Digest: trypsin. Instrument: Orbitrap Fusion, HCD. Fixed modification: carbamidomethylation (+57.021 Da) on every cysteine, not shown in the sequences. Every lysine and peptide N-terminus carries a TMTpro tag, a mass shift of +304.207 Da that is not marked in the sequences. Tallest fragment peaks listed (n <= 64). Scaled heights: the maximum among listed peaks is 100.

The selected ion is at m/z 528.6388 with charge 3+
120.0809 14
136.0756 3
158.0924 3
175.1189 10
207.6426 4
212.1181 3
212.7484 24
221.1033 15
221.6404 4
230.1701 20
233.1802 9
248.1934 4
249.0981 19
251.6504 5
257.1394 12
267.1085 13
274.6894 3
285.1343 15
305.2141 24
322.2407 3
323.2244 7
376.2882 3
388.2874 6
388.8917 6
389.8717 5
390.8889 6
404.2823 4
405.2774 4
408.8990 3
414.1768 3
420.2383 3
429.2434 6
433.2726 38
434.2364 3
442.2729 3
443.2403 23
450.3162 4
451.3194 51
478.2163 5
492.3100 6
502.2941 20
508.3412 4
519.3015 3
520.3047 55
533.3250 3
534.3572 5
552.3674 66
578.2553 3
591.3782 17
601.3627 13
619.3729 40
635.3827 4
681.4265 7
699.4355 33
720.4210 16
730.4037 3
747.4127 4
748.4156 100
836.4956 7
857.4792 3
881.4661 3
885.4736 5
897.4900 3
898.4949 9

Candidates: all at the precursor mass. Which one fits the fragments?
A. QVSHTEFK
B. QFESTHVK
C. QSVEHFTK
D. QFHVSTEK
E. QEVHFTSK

Answer: C
b and y ion matches: 5 for A, 2 for B, 10 for C, 2 for D and 2 for E.

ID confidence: 99%
Identified fragments: 451.3194 is y1; 552.3674 is y2; 699.4355 is y3; 836.4956 is y4; 433.2726 is b1; 520.3047 is b2; 619.3729 is b3; 748.4156 is b4; 885.4736 is b5; 443.2403 is b5^2; 534.3572 is y2-H2O; 681.4265 is y3-H2O; 502.2941 is b2-H2O; 601.3627 is b3-H2O; 730.4037 is b4-H2O; 434.2364 is b5-H2O^2; 405.2774 is a1; 492.3100 is a2; 591.3782 is a3; 720.4210 is a4; 857.4792 is a5; 249.0981 is internal-EH-H2O; 257.1394 is internal-HF-CO; 267.1085 is internal-EH; 285.1343 is internal-HF; 414.1768 is internal-EHF; 120.0809 is F immonium; 305.2141 is tag ion